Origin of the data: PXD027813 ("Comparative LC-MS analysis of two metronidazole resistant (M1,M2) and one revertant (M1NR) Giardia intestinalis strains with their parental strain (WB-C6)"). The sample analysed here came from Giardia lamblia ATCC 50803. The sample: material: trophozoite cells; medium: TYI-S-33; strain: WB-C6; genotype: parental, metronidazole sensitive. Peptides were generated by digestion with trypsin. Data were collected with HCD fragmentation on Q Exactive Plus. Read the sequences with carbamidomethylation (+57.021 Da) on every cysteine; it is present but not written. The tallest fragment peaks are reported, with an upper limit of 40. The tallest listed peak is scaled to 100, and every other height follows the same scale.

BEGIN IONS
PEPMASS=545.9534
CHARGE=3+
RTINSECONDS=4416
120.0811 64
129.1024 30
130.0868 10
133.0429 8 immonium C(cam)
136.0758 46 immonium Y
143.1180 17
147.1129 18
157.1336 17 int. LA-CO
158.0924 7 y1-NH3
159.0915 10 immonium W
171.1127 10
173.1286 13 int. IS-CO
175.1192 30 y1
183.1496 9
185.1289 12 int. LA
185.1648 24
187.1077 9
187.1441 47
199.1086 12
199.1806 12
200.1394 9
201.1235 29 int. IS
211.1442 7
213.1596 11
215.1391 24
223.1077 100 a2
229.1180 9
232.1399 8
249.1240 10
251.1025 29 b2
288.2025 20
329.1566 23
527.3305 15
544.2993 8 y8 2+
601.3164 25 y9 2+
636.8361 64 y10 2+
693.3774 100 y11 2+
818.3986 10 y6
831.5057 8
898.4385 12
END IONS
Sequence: SYLANIRPWCISR, probability 0.99
Calculated mass: 1634.8351 Da; Precursor mass error: +2.0 ppm; Explained intensity: 55%; Bonds covered: 6 of 12; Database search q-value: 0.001; Protein: valine--tRNA ligase (GL50803_0035428, E2RU00); Protein positions: 557-569